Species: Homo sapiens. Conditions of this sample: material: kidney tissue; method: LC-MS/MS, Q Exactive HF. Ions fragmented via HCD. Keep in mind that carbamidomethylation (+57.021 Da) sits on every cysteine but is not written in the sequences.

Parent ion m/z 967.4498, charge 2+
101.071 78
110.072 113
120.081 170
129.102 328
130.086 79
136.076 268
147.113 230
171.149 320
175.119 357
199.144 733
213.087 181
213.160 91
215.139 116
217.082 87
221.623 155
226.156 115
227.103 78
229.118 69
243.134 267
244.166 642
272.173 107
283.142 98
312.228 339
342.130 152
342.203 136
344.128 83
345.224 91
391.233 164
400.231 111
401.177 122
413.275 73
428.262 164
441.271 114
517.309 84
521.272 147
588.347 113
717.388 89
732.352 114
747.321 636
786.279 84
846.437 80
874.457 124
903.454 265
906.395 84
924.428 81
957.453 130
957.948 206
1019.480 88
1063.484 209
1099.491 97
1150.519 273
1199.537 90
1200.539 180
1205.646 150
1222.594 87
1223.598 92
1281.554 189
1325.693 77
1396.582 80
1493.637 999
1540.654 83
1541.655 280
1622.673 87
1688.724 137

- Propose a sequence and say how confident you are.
  1. VVLEPDMSCGEEAATAVR, 99%

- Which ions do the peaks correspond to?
  - y14+, 1493.637
- b2+, 199.144
- y14++, 747.321
- y1+, 175.119
- b3+, 312.228
- a2+, 171.149
- y11+, 1150.519
- LE internal, 243.134
- y9+, 903.454
- y10+, 1063.484
- y12+, 1281.554
- PD internal, 213.087
- y4-H2O+, 428.262
- EPD internal, 342.130
- VLE internal, 342.203
- LE-CO internal, 215.139
- b4+, 441.271
- y6+, 588.347
- VL internal, 213.160
- y3+, 345.224
- y7+, 717.388
- y15+, 1622.673
- y5+, 517.309
- PDM internal, 344.128
- y8+, 846.437
- y13+, 1396.582
- EP internal, 227.103
- a4+, 413.275

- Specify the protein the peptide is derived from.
  Glutamyl-tRNA(Gln) amidotransferase subunit B, mitochondrial (GATB, O75879), residues 220 to 237.

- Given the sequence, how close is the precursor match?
  Expected m/z 967.4533; deviation -3.7 ppm.

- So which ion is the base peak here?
  The peak at m/z 1493.637 is the ion y14+, which here means the last 14 residues (PDMSCGEEAATAVR), charge 1+.

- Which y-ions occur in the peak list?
  y1, y3, y5, y6, y7, y8, y9, y10, y11, y12, y13, y14 and y15.